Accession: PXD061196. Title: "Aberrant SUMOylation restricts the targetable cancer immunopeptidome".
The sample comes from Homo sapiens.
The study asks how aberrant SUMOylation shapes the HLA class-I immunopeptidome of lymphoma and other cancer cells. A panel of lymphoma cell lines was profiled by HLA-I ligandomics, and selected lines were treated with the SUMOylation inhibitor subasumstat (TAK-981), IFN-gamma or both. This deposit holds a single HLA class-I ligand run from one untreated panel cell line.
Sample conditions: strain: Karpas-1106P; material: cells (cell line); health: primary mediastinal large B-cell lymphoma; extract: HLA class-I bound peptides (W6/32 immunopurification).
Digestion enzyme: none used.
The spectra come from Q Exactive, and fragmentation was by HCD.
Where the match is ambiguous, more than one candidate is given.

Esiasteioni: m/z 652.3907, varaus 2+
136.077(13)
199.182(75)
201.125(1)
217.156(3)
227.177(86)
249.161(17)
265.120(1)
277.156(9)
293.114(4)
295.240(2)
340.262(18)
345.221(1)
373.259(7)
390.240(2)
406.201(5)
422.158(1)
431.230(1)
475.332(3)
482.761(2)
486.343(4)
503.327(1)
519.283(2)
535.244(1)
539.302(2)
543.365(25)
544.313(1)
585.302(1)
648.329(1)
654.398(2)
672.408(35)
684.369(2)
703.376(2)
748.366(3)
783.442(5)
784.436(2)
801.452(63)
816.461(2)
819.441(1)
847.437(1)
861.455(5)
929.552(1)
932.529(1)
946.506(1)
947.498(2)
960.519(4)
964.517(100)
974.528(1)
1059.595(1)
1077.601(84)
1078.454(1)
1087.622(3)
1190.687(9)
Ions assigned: 217.156 y2, 373.259 y3, 486.343 y4, 543.365 y5, 672.408 y6, 801.452 y7, 964.517 y8, 482.761 y8²⁺, 1077.601 y9, 539.302 y9²⁺, 1190.687 y10, 227.177 b2, 340.262 b3, 503.327 b4, 1087.622 b9, 544.313 b9²⁺, 654.398 y6-H2O, 783.442 y7-H2O, 946.506 y8-H2O, 947.498 y8-NH3, 1059.595 y9-H2O, 199.182 a2, 475.332 a4, 249.161 internal LY-CO, 265.120 internal YE-CO, 277.156 internal LY, 293.114 internal YE, 390.240 internal LLY, 406.201 internal LYE, 422.158 internal YEE, 519.283 internal LLYE, 535.244 internal LYEE, 136.077 immonium Y
Best hit: LLLYEEGLRVV
Est. probability: 99%
Theoretical neutral mass: 1302.7547 Da; Mass error: +9.3 ppm; Matched intensity: 94%; Source protein: Tyrosyl-DNA phosphodiesterase 1 (TDP1, Q9NUW8); Measured neutral mass: 1302.767 Da